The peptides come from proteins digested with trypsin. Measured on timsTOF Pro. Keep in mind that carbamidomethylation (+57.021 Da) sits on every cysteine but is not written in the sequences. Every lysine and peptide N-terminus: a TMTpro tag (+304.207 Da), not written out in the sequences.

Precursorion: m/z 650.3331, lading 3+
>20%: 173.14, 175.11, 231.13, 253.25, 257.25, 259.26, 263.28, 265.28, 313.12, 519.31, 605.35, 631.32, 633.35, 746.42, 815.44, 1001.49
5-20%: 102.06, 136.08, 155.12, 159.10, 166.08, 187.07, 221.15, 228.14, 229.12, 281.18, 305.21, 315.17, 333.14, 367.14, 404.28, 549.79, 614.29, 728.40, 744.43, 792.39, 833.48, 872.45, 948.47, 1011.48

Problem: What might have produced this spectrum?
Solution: VDNLSDEGALNINDR
Reliability: 99%

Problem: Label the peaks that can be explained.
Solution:
631.32	y5
815.44	y7
872.45	y8
1001.49	y9
404.28	b1
519.31	b2
633.35	b3
746.42	b4
833.48	b5
614.29	y5-NH3
605.35	a3
315.17	NLS internal
305.21	whole tag

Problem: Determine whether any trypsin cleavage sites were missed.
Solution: No missed sites.

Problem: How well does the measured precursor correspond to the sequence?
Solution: A theoretical m/z of 650.3347 puts the error at -2.4 ppm.